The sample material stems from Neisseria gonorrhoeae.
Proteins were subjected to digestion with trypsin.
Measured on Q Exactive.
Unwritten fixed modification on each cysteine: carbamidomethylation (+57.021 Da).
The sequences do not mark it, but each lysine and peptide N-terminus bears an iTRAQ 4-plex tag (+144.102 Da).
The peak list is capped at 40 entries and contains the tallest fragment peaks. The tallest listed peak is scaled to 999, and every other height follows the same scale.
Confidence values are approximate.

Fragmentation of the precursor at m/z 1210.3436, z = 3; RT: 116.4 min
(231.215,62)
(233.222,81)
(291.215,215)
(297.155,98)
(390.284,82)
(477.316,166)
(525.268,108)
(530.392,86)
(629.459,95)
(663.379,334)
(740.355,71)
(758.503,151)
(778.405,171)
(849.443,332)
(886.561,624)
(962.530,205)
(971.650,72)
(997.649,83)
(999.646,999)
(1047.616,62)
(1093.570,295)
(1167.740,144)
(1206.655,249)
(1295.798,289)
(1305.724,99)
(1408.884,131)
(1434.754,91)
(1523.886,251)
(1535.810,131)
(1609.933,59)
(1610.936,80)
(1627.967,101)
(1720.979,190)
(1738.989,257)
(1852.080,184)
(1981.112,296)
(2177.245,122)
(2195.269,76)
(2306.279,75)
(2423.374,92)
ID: LKVEQIPAQLDSQIELTEVLMIADGESVK (99%)
Monoisotopic mass: 3628.0010 Da | Precursor mass error: +2.2 ppm | Bonds covered: 24 of 28 | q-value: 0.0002 | Protein: Large ribosomal subunit protein bL21 (rplU, Q5F686) | Stretches of unproven order: L1-K2, P7-A8, D11-S12, G25-E26
What each peak is: y1 (291.22) | int. PAQ (297.16) | y2 (390.28) | y3 (477.32) | int. PAQLD (525.27) | b2 (530.39) | b3 (629.46) | y5 (663.38) | b4 (758.50) | y6 (778.41) | y7 (849.44) | b5 (886.56) | y8 (962.53) | a6 (971.65) | b6 (999.65) | b16++ (1047.62) | y9 (1093.57) | b8 (1167.74) | y10 (1206.66) | b9 (1295.80) | y11 (1305.72) | b10 (1408.88) | y12 (1434.75) | y13 (1535.81) | b12 (1610.94) | b13-H2O (1720.98) | b13 (1738.99) | b14 (1852.08) | b15 (1981.11) | b17-H2O (2177.25) | b17 (2195.27) | b18-H2O (2306.28) | b19 (2423.37)